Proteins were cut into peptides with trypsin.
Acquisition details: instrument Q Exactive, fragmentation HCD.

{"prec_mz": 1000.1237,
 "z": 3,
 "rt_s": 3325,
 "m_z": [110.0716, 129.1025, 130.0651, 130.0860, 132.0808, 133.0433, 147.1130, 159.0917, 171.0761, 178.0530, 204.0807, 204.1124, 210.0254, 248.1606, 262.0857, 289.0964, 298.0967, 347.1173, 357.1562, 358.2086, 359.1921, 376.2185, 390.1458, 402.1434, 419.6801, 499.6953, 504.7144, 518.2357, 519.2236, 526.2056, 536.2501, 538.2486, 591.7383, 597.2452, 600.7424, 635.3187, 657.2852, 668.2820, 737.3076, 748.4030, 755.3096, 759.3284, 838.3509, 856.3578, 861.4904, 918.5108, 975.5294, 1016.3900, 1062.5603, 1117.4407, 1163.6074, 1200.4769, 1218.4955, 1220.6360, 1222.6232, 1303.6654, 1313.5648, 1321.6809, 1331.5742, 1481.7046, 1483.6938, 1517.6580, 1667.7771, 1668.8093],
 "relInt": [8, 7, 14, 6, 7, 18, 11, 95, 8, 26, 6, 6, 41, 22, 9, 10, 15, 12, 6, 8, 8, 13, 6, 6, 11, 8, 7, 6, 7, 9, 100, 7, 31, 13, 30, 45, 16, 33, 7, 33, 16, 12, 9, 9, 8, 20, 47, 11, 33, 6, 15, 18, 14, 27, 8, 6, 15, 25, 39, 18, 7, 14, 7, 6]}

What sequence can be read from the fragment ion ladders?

Precursor: m/z 1000.1237; charge: 3+; neutral mass: 2997.349 Da.

y ladder from the C-terminus, baseline water + proton = 19.018:
y1 147.1130: +128.0952 = K
y2 248.1606: +101.0476 = T
y3 376.2185: +128.0579 = Q
y4 536.2501: +160.0316 = C(+57.02)
y5 635.3187: +99.0686 = V
y6 748.4030: +113.0843 = L/I
y7 861.4904: +113.0874 = L/I
y8 918.5108: +57.0204 = G
y9 975.5294: +57.0186 = G
y10 1062.5603: +87.0309 = S
y11 1163.6074: +101.0471 = T
y12 1220.6360: +57.0286 = G
y13 1321.6809: +101.0449 = T
y14 1481.7046: +160.0237 = C(+57.02)
y15 1667.7771: +186.0725 = W
Between the last y ion and the whole peptide (MH+): 1330.58 = a gap that this step does not resolve

The b-ion series, read from the N-terminus, with a start of 1.007 (one proton):
b2 298.0967: +297.0894 = a gap, perhaps C(+57.02) + H
b4 526.2056: +228.1089 = a gap, perhaps D + L/I, or E + V, or M + P
b5 597.2452: +71.0396 = A
b6 668.2820: +71.0368 = A
b7 755.3096: +87.0276 = S
b8 856.3578: +101.0482 = T
b9 1016.3900: +160.0322 = C(+57.02)
b10 1117.4407: +101.0507 = T
b11 1218.4955: +101.0548 = T
b12 1331.5742: +113.0787 = L/I
b13 1517.6580: +186.0838 = W

What the steps support is <gap 297.0894><gap 228.1089>AASTC[Carbamidomethyl]TTLWC[Carbamidomethyl]TGTSGGLLVC[Carbamidomethyl]QTK; they leave the rest open. Any L could be I.

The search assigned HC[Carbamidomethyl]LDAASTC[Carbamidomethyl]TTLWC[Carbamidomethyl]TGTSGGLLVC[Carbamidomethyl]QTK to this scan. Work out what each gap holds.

HC[Carbamidomethyl] weighs 297.090, for the gap of 297.0894.
LD weighs 228.111, for the gap of 228.1089.
Peptide mass: 2997.345 Da (calculated).

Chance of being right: 99%
Assigned peaks:
immonium H: 110.0716
y1-H2O: 129.1025
y1-NH3: 130.0860
immonium C(cam): 133.0433
y1: 147.1130
immonium W: 159.0917
y2: 248.1606
internal TC[Carbamidomethyl]: 262.0857
internal C[Carbamidomethyl]Q: 289.0964
b2: 298.0967
internal WC[Carbamidomethyl]: 347.1173
y3-H2O: 358.2086
y3-NH3: 359.1921
y3: 376.2185
internal C[Carbamidomethyl]QT: 390.1458
b8-H2O++: 419.6801
b9-H2O++: 499.6953
y4-H2O: 518.2357
y4-NH3: 519.2236
b4: 526.2056
y4: 536.2501
b5: 597.2452
b11-H2O++: 600.7424
y5: 635.3187
b12-H2O++: 657.2852
b6: 668.2820
b7-H2O: 737.3076
y6: 748.4030
b7: 755.3096
b13++: 759.3284
b8-H2O: 838.3509
b8: 856.3578
y7: 861.4904
y8: 918.5108
y9: 975.5294
b9: 1016.3900
y10: 1062.5603
b10: 1117.4407
y11: 1163.6074
b11-H2O: 1200.4769
b11: 1218.4955
y12: 1220.6360
y13-H2O: 1303.6654
b12-H2O: 1313.5648
y13: 1321.6809
b12: 1331.5742
y14: 1481.7046
b13: 1517.6580
y15: 1667.7771